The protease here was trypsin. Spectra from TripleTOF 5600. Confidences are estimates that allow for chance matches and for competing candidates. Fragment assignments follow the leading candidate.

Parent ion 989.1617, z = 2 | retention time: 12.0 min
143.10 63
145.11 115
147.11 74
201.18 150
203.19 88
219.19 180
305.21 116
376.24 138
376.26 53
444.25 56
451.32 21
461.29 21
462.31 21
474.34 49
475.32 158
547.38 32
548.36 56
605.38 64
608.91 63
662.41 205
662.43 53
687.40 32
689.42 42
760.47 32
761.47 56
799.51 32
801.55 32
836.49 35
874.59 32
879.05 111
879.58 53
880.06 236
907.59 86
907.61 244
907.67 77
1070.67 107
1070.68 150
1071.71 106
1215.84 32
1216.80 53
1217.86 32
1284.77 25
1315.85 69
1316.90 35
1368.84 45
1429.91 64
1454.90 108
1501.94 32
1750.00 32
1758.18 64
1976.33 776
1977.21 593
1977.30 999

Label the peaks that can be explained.
451.32,y1 +K(itraq8)
605.38,y3 +GP
662.41,y4 +G
761.47,y5 +V
1070.68,y8 +PVI
801.55,y10(2+) +VK(itraq8)
376.24,b1 +(itraq8)-A
475.32,b2 +V
907.61,b3 +K(itraq8)
1216.80,b6 +PVI
608.91,b6(2+)
1429.91,b9 +VGG
305.21,cleaved tag

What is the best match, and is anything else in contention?
(itraq8)-AVK(itraq8)PVIVGGPK(itraq8)
Reliability: 90%
Other possibilities: (itraq8)-AVK(itraq8)PVLVGGPK(itraq8) (10%)

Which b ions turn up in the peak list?
b1, b2, b3, b6 and b9.

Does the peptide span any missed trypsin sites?
Zero missed sites.

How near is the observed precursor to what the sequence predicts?
A theoretical m/z of 989.1530 puts the error at +8.8 ppm.

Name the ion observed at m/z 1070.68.
You are looking at y8 at m/z 1070.68, which corresponds to the last 8 residues (PVIVGGPK), charge 1+.